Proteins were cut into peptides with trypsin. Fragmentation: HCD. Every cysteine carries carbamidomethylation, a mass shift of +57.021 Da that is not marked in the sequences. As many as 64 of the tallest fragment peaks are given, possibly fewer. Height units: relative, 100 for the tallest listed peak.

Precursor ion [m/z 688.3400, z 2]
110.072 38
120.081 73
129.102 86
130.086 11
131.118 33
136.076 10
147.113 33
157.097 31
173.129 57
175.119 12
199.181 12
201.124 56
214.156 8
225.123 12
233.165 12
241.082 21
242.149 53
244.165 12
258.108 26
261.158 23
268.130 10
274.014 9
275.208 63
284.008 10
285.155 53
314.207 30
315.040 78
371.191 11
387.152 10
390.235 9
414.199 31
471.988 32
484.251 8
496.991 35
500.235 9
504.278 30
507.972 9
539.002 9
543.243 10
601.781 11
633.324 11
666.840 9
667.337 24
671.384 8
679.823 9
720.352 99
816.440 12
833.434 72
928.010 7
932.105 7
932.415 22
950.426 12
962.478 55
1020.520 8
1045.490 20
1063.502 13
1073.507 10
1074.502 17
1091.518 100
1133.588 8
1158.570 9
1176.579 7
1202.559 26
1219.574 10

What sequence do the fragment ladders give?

Neutral precursor mass: 1374.665 Da, from m/z 688.3400 at charge 2+.

y series (read from the C-terminus; start 19.018, water plus a proton):
y1 147.113: +128.095 = K
y2 275.208: +128.095 = K
y3 390.235: +115.027 = D
y4 504.278: +114.043 = N
y5 633.324: +129.046 = E
y6 720.352: +87.028 = S
y7 833.434: +113.082 = L/I
y8 962.478: +129.044 = E
y9 1091.518: +129.040 = E
y10 1219.574: +128.056 = Q
Last y ion to MH+: 156.10 = possibly R, or G + V (order not shown)

Stepping through the b ions from the N-terminus, beginning from a proton (1.007):
b(n) 157.097: +156.090 = possibly R, or G + V (order not shown)
b(n) 285.155: +128.058 = Q
b(n) 414.199: +129.044 = E
b(n) 543.243: +129.044 = E

Partial sequence: [gap 156.090]QEELSENDKK. Any L could be I.

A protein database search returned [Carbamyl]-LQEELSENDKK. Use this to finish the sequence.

156.090 = [Carbamyl]-L (calculated 156.090)
Peptide mass: 1374.663 Da (calculated).

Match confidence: 99%
Assignments: 1091.518 y9, 720.352 y6, 129.102 a1, 833.434 y7, 275.208 y2, 173.129 int LS-CO, 201.124 int LS, 962.478 y8, 285.155 b2, 147.113 y1, 414.199 b3, 157.097 b1, 504.278 y4, 1202.559 y10-NH3, 258.108 int QE, 1074.502 y9-NH3, 601.781 y10-NH3 2+, 130.086 y1-NH3, 633.324 y5, 268.130 b2-NH3, 1073.507 y9-H2O, 543.243 b4, 387.152 int QEE, 1219.574 y10, 500.235 int QEEL, 390.235 y3, 679.823 prec-NH3 2+